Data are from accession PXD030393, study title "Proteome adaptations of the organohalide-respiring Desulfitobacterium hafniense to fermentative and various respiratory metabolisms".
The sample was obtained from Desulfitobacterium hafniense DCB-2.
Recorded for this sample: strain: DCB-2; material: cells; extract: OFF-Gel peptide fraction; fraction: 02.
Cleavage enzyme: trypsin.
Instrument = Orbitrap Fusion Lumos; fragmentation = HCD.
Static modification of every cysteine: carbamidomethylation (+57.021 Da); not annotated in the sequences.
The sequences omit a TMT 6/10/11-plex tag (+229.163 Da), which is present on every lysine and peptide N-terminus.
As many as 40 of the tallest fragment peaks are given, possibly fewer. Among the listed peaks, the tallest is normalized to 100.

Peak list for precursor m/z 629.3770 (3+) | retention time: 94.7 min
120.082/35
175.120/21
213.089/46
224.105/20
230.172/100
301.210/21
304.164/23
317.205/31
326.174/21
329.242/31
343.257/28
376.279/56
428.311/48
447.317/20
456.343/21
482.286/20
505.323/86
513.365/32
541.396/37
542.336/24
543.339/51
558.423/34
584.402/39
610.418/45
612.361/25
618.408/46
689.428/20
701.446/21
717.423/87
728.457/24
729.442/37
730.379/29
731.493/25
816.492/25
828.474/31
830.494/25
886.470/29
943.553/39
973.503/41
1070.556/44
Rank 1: LGLASGTNPDLIEK, probability 98%
Modified residues: only the fixed ones | Formula: C78[13C]8H146N18[15N]2O26 | Calculated mass: 1885.0926 Da | Bond coverage: 9 of 13 | From protein: Endonuclease III (nth, B8G019) | Protein positions: 146-159 | Organism: Desulfitobacterium hafniense
Ions assigned: 230.17 [cleaved tag]; 326.17 [int PDL]; 343.26 [b1]; 376.28 [y1]; 505.32 [y2]; 513.37 [b3]; 584.40 [b4]; 618.41 [y3]; 728.46 [b6]; 731.49 [y4]; 943.55 [b8]